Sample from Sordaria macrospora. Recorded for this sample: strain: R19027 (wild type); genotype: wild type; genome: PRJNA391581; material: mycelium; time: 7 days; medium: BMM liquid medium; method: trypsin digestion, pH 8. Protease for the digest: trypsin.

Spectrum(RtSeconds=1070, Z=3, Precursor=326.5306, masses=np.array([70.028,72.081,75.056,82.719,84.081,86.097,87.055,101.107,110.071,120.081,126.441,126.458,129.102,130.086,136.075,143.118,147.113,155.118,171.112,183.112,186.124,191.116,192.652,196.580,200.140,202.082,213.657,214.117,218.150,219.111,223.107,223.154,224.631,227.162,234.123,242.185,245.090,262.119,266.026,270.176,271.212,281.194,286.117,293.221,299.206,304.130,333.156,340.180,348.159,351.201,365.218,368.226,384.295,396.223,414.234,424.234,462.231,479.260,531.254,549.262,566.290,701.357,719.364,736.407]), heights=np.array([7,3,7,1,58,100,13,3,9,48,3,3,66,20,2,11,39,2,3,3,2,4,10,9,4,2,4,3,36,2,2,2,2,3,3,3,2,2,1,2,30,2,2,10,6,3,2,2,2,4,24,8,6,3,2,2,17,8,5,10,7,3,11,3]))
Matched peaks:
imm. K-NH3 84.081
imm. L/I 86.097
imm. N 87.055
imm. K 101.107
imm. F 120.081
y1-H2O 129.102
y1-NH3 130.086
internal GL-CO 143.118
y1 147.113
internal GL 171.112
y3 2+ 183.112
internal KG 186.124
internal FA-CO 191.116
y2-H2O 200.140
internal SN 202.082
y2 218.150
internal FA 219.111
internal NF-CO 234.123
b2 242.185
internal NF 262.119
a3 271.212
b3-H2O 281.194
b3 299.206
internal NFA 333.156
y3 365.218
y8-NH3 2+ 424.234
y4-NH3 462.231
y4 479.260
y5-NH3 549.262
y5 566.290
y7-NH3 719.364
y7 736.407
Possible peptides:
1. LKGLSNFAK (prob. 0.99)
PTMs: none
Elemental formula: C45H76N12O12
Intensity explained: 81%
Source protein: Pyrimidine-specific carbamoyl phosphate synthase-aspartate carbamoyl transferase (SMACR_00930, A0A8S8ZWV7)
Protein's organism: Sordaria macrospora
Neutral mass: 976.570 Da
Residues the ladder does not order: L1-K2